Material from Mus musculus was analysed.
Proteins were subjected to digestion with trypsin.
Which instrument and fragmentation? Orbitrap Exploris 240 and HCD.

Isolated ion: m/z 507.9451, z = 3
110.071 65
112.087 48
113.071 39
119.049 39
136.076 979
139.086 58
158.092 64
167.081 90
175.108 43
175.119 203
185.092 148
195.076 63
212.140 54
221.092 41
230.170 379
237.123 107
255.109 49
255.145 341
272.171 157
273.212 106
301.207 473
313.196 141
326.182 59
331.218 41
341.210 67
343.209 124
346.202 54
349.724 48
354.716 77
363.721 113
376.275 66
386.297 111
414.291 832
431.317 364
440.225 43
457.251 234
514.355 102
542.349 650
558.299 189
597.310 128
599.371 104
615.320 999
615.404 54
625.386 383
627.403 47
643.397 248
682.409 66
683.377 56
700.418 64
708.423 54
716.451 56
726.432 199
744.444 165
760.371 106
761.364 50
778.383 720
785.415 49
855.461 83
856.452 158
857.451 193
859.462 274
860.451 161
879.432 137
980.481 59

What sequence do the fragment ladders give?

The precursor at m/z 507.9451 with charge 3+ has a neutral mass of 1520.813 Da.

y-ion ladder, read starting at the C-terminus, from H2O plus a proton (19.018):
y1 175.119: +156.101 = R
y2 272.171: +97.052 = P
y3 343.209: +71.038 = A
y4 457.251: +114.042 = N
y5 558.299: +101.048 = T
y6 615.320: +57.021 = G
y7 778.383: +163.063 = Y
y8 879.432: +101.049 = T
y9 980.481: +101.049 = T
What is left from the last y ion to MH+: 541.34 = unidentified residues

The b-ion series, read from the N-terminus, with a start of 1.007 (one proton):
b1 301.207: +300.200 = A with the terminal +229.16
b2 414.291: +113.084 = L/I
b3 542.349: +128.058 = Q
b4 643.397: +101.048 = T
b5 744.444: +101.047 = T

Result: [TMT6plex]-ALQTTYGTNAPR, 1520.815 Da (calculated). These steps cannot tell L from I.

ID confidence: 99%
Fragment annotation: {"y(1)": 175.12, "y(2)": 272.17, "y(3)": 343.21, "y(4)": 457.25, "y(5)": 558.30, "y(6)": 615.32, "y(7)": 778.38, "y(8)": 879.43, "y(9)": 980.48, "b(1)": 301.21, "b(2)": 414.29, "b(3)": 542.35, "b(4)": 643.40, "b(5)": 744.44, "y(1)-NH3": 158.09, "y(2)-NH3": 255.15, "y(3)-NH3": 326.18, "y(6)-H2O": 597.31, "y(7)-H2O": 760.37, "y(7)-NH3": 761.36, "b(4)-H2O": 625.39, "b(5)-H2O": 726.43, "a(1)": 273.21, "a(2)": 386.30, "a(3)": 514.36, "a(4)": 615.40, "a(5)": 716.45, "int YG": 221.09, "immonium R-NH3": 112.09, "immonium Y": 136.08, "tag ion": 230.17}